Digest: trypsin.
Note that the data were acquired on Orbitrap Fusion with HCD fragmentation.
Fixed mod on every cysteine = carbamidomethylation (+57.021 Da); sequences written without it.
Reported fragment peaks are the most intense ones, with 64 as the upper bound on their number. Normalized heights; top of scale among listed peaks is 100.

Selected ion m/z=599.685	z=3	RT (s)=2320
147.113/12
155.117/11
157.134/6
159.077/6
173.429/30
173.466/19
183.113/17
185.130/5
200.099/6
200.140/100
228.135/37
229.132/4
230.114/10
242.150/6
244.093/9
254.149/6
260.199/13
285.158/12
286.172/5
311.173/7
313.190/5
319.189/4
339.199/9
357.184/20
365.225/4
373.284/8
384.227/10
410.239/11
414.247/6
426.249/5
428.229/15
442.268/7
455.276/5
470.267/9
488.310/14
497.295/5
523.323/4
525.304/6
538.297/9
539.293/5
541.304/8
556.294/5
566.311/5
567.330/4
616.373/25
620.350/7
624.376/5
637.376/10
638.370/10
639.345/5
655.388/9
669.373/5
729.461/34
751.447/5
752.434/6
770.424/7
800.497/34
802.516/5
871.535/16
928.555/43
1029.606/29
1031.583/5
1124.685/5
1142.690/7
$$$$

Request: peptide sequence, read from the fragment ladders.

For the precursor at m/z 599.685 in charge state 3+, the neutral mass is 1796.033 Da.

Take water plus a proton (19.018) as the start and read the y series from the C-terminus:
y1 147.113: +128.095 = K
y2 260.199: +113.086 = L/I
y3 373.284: +113.085 = L/I
y4 488.310: +115.026 = D
y5 616.373: +128.063 = Q
y6 729.461: +113.088 = L/I
y7 800.497: +71.036 = A
y8 871.535: +71.038 = A
y9 928.555: +57.020 = G
y10 1029.606: +101.051 = T
y11 1142.690: +113.084 = L/I
Beyond the last y ion, up to the whole peptide (MH+): 654.35 = a gap, left open

b ladder as read from the N-terminus, with a proton (1.007) as the base:
b2 228.135: +227.128 = possibly A + R, or L/I + N, or Q + V
b3 285.158: +57.023 = G
b4 384.227: +99.069 = V
b? 655.388: +271.161 = a gap, left open

Together the steps give [gap 227.128]GV[gap 271.161]LTGAALQDLLK, with each open stretch written as its mass. L = Leu or Ile.

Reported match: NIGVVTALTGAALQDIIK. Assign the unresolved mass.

227.128: NI, 227.127 by calculation
271.161: VTA, 271.153 by calculation
Its calculated mass is 1796.041 Da, and the precursor gives 1796.033.

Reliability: 99%
Fragment annotation: 147.113: y1+, 157.134: internal-AL-CO, 159.077: internal-TG, 185.130: internal-AL, 200.140: a2+, 228.135: b2+, 230.114: internal-TGA, 242.150: internal-LQ, 244.093: internal-QD, 260.199: y2+, 285.158: b3+, 313.190: internal-ALQ, 365.225: y6++, 373.284: y3+, 384.227: b4+, 470.267: internal-LQDI, 488.310: y4+, 616.373: y5+, 637.376: b7-H2O+, 655.388: b7+, 729.461: y6+, 751.447: b8-NH3+, 800.497: y7+, 871.535: y8+, 928.555: y9+, 1029.606: y10+, 1124.685: y11-H2O+, 1142.690: y11+